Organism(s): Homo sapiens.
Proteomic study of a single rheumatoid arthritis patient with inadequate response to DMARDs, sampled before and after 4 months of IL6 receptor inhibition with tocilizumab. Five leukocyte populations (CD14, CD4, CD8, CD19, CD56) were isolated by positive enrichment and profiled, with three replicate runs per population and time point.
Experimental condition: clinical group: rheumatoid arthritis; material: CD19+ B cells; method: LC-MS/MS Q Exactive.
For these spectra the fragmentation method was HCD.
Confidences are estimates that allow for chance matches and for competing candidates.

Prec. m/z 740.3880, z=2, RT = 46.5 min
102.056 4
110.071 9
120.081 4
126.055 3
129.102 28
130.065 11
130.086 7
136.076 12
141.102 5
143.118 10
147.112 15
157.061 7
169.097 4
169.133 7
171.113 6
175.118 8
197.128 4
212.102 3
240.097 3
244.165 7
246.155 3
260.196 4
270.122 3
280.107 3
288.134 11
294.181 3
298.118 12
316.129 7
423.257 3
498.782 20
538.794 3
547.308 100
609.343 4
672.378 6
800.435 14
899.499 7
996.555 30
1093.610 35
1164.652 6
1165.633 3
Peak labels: 175.118 -> y1 +R; 246.155 -> y2 +A; 672.378 -> y6; 800.435 -> y7 +Q; 899.499 -> y8 +V; 996.555 -> y9 +P; 498.782 -> y9++; 1093.610 -> y10 +P; 547.308 -> y10++; 1164.652 -> y11 +A; 316.129 -> b2 +EW; 538.794 -> y10-NH3++; 298.118 -> b2-H2O; 102.056 -> a1; 288.134 -> a2; 141.102 -> internal-AP-CO; 169.097 -> internal-AP; 169.133 -> internal-PV-CO; 197.128 -> internal-PV; 294.181 -> internal-PPV
Rank 1: EWAPPVQNQALAR
Probability correct: 0.99
Other possibilities: n/a
Precursor mass error: -1.1 ppm; Protein match: Testin (TES, Q9UGI8); Measured neutral mass: 1478.761 Da; Order not fixed by the main ion series: E1-W2, N8-L11